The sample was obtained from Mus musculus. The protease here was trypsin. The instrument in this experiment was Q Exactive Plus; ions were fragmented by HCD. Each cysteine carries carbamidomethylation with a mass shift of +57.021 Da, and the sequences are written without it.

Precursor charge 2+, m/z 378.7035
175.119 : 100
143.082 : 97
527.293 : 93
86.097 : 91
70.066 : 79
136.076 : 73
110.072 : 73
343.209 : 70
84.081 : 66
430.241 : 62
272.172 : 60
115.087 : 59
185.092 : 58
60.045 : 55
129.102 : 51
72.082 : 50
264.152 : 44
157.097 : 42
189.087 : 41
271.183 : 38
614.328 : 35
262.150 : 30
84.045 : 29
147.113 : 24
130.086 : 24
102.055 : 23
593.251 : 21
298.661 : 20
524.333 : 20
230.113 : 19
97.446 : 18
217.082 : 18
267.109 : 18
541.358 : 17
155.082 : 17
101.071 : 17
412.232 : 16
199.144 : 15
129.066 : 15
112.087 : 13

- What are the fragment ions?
  175.119 y1
143.082 b2
527.293 y5
70.066 imm. P
343.209 y3
430.241 y4
115.087 a2
185.092 internal-SP
60.045 imm. S
264.152 y5^2
157.097 internal-SP-CO
614.328 y6
298.661 y6-H2O^2
230.113 b3
412.232 y4-H2O
112.087 imm. R-NH3

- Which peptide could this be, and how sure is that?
  AASPSPAR
Chance of being right: 98%
Other candidates: none

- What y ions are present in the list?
  y1, y3, y4, y5 and y6.